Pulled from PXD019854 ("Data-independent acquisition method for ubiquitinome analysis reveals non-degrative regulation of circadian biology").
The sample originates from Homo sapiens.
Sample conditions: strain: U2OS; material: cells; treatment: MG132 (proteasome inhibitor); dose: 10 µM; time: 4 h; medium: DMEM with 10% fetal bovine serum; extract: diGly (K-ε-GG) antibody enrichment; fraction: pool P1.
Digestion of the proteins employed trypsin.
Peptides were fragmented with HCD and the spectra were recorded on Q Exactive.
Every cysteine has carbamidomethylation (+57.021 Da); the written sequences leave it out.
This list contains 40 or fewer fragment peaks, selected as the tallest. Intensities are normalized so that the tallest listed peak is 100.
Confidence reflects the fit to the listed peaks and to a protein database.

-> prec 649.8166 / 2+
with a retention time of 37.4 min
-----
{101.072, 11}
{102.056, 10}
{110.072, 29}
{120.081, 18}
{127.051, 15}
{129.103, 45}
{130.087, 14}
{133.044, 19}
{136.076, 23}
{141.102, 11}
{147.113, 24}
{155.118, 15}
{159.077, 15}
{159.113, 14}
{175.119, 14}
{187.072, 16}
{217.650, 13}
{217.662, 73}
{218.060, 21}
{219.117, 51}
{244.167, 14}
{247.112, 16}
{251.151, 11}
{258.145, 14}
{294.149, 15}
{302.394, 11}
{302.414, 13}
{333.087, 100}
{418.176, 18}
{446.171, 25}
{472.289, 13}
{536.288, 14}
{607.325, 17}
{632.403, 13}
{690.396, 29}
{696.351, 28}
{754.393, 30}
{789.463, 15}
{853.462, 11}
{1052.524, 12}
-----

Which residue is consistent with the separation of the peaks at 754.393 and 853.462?
Measured gap 99.069 versus residue mass 99.068: a match to valine (V).

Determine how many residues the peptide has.
The peptide is 10 residues long.

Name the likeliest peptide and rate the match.
CGDLVFAK[GG]M[Oxidation]K (confidence 99%)

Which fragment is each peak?
- 147.11: y1 +K
- 294.15: y2 +M[Oxidation]
- 536.29: y3 +K[GG]
- 607.33: y4 +A
- 754.39: y5 +F
- 853.46: y6 +V
- 218.06: b2 +CG
- 333.09: b3 +D
- 446.17: b4 +L
- 129.10: y1-18
- 130.09: y1-17
- 472.29: y3-64
- 690.40: y5-64
- 789.46: y6-64
- 133.04: a1
- 418.18: a4
- 120.08: imm(F)

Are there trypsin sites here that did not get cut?
The peptide contains none.

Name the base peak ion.
The signal at m/z 333.087 is annotated b3: the first 3 residues (CGD), charge 1+.